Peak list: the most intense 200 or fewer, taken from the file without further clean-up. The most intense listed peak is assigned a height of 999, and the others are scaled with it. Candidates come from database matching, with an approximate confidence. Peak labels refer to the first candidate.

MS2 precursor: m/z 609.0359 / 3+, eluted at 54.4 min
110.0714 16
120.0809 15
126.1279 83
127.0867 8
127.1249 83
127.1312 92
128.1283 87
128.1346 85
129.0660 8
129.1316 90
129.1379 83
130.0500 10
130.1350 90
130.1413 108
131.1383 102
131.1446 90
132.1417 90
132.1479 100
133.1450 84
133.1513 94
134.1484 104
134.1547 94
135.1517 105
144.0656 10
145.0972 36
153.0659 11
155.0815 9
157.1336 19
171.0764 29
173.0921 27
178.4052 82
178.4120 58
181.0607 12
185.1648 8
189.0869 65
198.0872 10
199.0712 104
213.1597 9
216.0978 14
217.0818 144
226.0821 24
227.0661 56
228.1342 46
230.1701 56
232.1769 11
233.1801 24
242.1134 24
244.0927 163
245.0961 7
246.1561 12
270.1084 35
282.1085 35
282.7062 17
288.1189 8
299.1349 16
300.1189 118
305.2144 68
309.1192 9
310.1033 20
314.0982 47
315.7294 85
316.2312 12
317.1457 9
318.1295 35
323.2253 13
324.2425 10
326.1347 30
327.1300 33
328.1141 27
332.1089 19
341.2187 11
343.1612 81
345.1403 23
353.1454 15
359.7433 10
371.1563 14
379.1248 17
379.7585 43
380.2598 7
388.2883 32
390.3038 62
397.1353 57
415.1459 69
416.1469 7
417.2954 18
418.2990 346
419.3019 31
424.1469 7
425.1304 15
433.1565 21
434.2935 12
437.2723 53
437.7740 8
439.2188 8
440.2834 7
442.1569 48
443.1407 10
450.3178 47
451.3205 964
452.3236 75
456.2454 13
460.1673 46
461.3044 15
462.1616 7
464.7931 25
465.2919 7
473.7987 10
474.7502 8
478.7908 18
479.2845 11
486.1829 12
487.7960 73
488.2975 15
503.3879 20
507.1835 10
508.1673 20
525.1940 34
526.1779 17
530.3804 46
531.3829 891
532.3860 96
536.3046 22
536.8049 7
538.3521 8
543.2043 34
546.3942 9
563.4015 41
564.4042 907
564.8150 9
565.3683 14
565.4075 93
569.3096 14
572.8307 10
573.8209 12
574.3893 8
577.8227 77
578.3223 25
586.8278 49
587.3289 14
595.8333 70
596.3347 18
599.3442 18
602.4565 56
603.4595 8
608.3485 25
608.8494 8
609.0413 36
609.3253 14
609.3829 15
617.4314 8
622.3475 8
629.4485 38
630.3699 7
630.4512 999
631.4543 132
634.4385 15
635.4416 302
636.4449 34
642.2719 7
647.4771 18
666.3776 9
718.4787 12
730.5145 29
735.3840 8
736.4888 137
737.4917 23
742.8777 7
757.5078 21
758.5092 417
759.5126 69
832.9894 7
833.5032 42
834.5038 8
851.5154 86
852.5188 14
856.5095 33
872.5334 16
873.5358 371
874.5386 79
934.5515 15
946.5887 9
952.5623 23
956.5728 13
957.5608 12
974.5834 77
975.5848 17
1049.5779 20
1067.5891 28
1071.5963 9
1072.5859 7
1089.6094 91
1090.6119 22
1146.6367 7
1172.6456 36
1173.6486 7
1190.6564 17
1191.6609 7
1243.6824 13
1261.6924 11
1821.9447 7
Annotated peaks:
126.1279  tag reporter
127.1249  tag reporter
127.1312  tag reporter
128.1283  tag reporter
128.1346  tag reporter
129.1316  tag reporter
129.1379  tag reporter
130.1350  tag reporter
130.1413  tag reporter
131.1383  tag reporter
131.1446  tag reporter
132.1417  tag reporter
132.1479  tag reporter
133.1450  tag reporter
133.1513  tag reporter
134.1484  tag reporter
134.1547  tag reporter
135.1517  tag reporter
145.0972  internal-TA-CO
155.0815  internal-TA-H2O
173.0921  internal-TA
185.1648  internal-LV-CO
189.0869  internal-DT-CO
199.0712  internal-DT-H2O
213.1597  internal-LV
216.0978  internal-QD-CO
217.0818  internal-DT
228.1342  internal-VQ
244.0927  internal-QD
245.0961  internal-QD 13C
270.1084  internal-DTA-H2O
282.7062  y2²⁺
288.1189  internal-DTA
300.1189  internal-TDT-H2O
305.2144  cleaved tag
314.0982  internal-DTD-H2O
318.1295  internal-TDT
327.1300  internal-QDT-H2O
332.1089  internal-DTD
341.2187  internal-LVQ
343.1612  internal-VQD
345.1403  internal-QDT
359.7433  y4-H2O²⁺
390.3038  a1
418.2990  b1
419.3019  b1 13C
433.1565  internal-DTDT
434.2935  y1-NH3
451.3205  y1
452.3236  y1 13C
456.2454  internal-LVQD
460.1673  internal-QDTD
503.3879  a2
531.3829  b2
532.3860  b2 13C
546.3942  y2-H2O
564.4042  y2
565.4075  y2 13C
602.4565  a3
603.4595  a3 13C
617.4314  y3-H2O
630.4512  b3
631.4543  b3 13C
635.4416  y3
636.4449  y3 13C
718.4787  y4-H2O
730.5145  a4
736.4888  y4
737.4917  y4 13C
758.5092  b4
759.5126  b4 13C
833.5032  y5-H2O
834.5038  y5-H2O 13C
851.5154  y5
852.5188  y5 13C
856.5095  b5-NH3
873.5358  b5
874.5386  b5 13C
934.5515  y6-H2O
946.5887  a6
952.5623  y6
956.5728  b6-H2O
957.5608  b6-NH3
974.5834  b6
975.5848  b6 13C
1049.5779  y7-H2O
1067.5891  y7
1071.5963  b7-H2O
1072.5859  b7-NH3
1089.6094  b7
1090.6119  b7 13C
1172.6456  b8-H2O
1173.6486  b8-H2O 13C
1190.6564  b8
1191.6609  b8 13C
1243.6824  b9-H2O
1261.6924  b9
Assignment: (tmtpro)-ILVQDTDTALK(tmtpro)
ID confidence: 0.99
Formula: C69[13C]14H143N15[15N]4O25; Mass error: +0.3 ppm; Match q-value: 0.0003; Protein match: Bifunctional epoxide hydrolase 2 (EPHX2, P34913); Residues: 201-211; Taxon: Homo sapiens; Neutral mass: 1824.086 Da; Specificity: one end was not made by the enzyme

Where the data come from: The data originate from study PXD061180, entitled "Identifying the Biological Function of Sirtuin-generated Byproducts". The sample under study is from Homo sapiens. Recorded for this sample: strain: HCT116; material: cell lysate; extract: soluble fraction after 48-58 °C heat gradient; multiplexed treatments: water control, O-acetyl-ADP-ribose, ADP-ribose, nicotinamide, NAD, AMP (1 mM each). The proteins were cleaved with trypsin. Precursors were fragmented using HCD; instrument: Orbitrap Fusion Lumos.